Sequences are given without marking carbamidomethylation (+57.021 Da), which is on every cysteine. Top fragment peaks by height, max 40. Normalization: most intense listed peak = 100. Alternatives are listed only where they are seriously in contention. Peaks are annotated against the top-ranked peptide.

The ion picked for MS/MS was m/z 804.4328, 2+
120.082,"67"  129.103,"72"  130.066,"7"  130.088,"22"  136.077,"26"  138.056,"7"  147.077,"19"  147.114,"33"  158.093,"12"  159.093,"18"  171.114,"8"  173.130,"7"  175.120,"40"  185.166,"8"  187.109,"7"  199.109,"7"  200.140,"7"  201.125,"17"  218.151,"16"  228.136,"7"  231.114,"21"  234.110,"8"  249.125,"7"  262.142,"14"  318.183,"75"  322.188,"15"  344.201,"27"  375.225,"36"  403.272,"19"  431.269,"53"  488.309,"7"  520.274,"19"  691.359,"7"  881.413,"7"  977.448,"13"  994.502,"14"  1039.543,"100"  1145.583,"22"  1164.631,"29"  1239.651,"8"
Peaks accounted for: 147.114: y1 +K, 218.151: y2 +A, 881.413: y7, 994.502: y8 +L, 200.140: b2 +KA, 129.103: y1-H2O, 130.088: y1-NH3, 201.125: y2-NH3, 120.082: imm(F)
Interpretation: KAATEILQLCFDAK [probable, 90%]
PTMs: only the fixed ones; Precursor error: +7.6 ppm; Bond coverage: 5 of 13

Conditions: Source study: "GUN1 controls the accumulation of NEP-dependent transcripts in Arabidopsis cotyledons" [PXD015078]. In terms of species, the sample is from Arabidopsis thaliana. Recorded for this sample: strain: Col-0; genotype: wild type; material: seedlings (cotyledons); treatment: lincomycin; time: 6 days after sowing; extract: soluble protein fraction. Proteolysis: trypsin. Instrument for these spectra: Q Exactive.